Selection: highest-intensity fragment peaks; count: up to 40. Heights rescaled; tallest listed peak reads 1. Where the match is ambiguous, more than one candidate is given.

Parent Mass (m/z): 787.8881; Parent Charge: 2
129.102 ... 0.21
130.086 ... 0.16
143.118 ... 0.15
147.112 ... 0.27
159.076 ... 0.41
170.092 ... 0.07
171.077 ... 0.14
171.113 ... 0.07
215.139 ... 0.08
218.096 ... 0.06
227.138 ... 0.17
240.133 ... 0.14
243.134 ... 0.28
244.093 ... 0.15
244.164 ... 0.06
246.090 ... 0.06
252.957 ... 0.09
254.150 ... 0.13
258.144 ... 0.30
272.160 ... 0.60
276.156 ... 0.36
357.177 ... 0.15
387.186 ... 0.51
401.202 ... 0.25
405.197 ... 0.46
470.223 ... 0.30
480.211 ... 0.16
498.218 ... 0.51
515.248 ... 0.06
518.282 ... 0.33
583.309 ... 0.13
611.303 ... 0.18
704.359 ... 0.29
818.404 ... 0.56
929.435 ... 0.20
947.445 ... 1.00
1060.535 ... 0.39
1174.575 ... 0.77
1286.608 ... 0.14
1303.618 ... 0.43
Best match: TGLENLENWLEEK (confidence 0.99)
Calculated monoisotopic mass: 1573.7624 Da; Observed mass: 1573.762 Da
Fragment matches:
947.445  y7
1174.575  y9
272.160  b3
818.404  y6
387.186  y3-H2O
498.218  b5-NH3
405.197  y3
1303.618  y10
159.076  b2
1060.535  y8
276.156  y2
518.282  y4
258.144  y2-H2O
704.359  y5
243.134  internal-LE
147.112  y1
401.202  b4
129.102  y1-H2O
929.435  y7-H2O
611.303  b6-NH3
130.086  y1-NH3
357.177  internal-LEN
143.118  internal-GL-CO
244.093  internal-EN
254.150  b3-H2O
215.139  internal-LE-CO
171.113  internal-GL
244.164  a3
515.248  b5

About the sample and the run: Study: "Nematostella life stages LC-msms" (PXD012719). Taxon: Nematostella vectensis. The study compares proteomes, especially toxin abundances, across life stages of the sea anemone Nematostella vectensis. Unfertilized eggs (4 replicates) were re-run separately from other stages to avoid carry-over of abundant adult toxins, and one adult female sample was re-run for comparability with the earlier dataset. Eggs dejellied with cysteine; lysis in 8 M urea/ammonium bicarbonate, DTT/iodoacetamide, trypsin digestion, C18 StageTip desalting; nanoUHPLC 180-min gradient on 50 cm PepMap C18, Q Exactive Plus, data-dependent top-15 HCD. The peptides come from proteins digested with trypsin. Fragmentation type: HCD.